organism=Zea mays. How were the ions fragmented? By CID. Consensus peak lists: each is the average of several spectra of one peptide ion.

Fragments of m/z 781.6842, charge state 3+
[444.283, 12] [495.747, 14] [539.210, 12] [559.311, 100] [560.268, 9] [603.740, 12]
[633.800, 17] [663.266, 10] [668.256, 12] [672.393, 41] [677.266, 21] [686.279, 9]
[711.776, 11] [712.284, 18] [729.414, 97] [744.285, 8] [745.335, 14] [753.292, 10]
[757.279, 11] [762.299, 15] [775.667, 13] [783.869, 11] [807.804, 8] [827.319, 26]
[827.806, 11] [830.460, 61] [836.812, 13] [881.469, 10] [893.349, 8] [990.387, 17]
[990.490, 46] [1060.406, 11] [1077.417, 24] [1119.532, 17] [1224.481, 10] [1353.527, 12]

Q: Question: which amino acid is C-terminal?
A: Arginine [R].

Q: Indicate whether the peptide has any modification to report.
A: Yes, report carbamidomethylation on C13 and deamidation on N17.

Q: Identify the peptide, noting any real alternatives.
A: EMTHGGVDYSFEC(cam)TGIN(deam)GVLR
Confidence: firm, 99%

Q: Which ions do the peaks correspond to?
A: 444.283 y4, 495.747 y9 2+, 539.210 b10 2+, 559.311 y5, 560.268 y10 2+, 603.740 b11-H2O 2+, 633.800 y11 2+, 668.256 b12-H2O 2+, 672.393 y6, 677.266 b12 2+, 729.414 y7, 757.279 b13 2+, 775.667 prec-H2O 3+, 807.804 b14 2+, 827.319 b8, 830.460 y8, 990.387 b9, 990.490 y9, 1077.417 b10, 1119.532 y10, 1224.481 b11, 1353.527 b12

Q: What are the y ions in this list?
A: y4, y5, y6, y7, y8, y9, y10 and y11.

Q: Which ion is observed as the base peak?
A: Peak at m/z 559.311, assigned y5: the last 5 residues (NGVLR), charge 1+.